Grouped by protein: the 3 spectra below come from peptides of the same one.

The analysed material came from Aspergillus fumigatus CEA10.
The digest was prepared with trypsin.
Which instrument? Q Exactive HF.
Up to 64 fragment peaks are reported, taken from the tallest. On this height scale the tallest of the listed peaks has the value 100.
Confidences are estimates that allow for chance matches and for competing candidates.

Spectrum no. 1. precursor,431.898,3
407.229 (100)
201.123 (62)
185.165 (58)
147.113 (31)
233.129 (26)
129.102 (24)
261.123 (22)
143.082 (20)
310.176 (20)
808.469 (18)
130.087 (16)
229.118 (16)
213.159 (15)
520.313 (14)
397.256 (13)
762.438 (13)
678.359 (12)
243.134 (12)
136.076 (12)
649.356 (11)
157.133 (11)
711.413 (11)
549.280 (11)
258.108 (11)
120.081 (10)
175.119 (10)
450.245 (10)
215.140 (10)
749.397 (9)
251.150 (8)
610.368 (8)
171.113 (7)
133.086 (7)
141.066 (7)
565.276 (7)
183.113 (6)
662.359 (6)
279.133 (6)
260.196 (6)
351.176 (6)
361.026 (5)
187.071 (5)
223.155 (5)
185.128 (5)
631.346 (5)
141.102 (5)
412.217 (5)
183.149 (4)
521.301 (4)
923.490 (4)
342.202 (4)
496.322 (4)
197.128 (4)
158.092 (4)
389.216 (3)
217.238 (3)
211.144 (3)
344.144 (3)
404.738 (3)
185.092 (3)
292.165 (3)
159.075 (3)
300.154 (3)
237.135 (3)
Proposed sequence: AADLDPTNVHIK
Probability: 99%
Peak annotations:
129.10	y1-H2O
130.09	y1-NH3
143.08	b2
147.11	y1
258.11	b3
260.20	y2
397.26	y3
404.74	y7²⁺
496.32	y4
610.37	y5
711.41	y6
808.47	y7
923.49	y8

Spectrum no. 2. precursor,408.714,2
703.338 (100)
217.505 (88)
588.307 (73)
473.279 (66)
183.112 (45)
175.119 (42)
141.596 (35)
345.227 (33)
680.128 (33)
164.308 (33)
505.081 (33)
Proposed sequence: LDDQVAR
Probability: 99%
Peak annotations:
175.12	y1
345.23	y3
473.28	y4
588.31	y5
703.34	y6

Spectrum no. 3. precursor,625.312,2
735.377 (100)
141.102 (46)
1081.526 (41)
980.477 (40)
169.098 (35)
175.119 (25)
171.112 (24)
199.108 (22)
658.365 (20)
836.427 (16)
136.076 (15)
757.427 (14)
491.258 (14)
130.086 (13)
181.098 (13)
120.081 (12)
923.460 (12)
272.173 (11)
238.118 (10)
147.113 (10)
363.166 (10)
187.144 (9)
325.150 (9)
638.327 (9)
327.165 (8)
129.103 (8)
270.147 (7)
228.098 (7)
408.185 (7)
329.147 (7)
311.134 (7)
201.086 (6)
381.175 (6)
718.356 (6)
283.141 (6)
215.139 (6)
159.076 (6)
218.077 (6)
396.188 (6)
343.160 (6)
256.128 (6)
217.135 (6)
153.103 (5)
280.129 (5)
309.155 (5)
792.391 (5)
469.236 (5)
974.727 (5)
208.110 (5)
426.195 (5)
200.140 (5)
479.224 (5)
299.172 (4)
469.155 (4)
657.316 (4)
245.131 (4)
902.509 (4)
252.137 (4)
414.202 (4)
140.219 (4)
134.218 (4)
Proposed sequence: APTGSTPFGSATR
Probability: 99%
Peak annotations:
120.08	imm. F
141.10	a2
159.08	internal TG
169.10	b2
171.11	internal PT-CO
175.12	y1
181.10	internal PT-H2O
199.11	internal PT
217.14	internal PF-CO
238.12	internal PTG-H2O
245.13	internal PF
252.14	b3-H2O
256.13	internal PTG
270.15	b3
299.17	a4
309.16	b4-H2O
327.17	b4
343.16	internal PTGS
363.17	internal FGSA
396.19	b5-H2O
414.20	b5
491.26	y5
638.33	y6
718.36	y7-NH3
735.38	y7
836.43	y8
923.46	y9
980.48	y10
1081.53	y11

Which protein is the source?
Transcriptional corepressor Cyc8 (KXV57_005783, A0A229X907).

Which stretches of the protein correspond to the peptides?
AADLDPTNVHIK (397-408), APTGSTPFGSATR (565-577), LDDQVAR (709-715).

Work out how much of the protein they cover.
32 out of 867 residues (4%).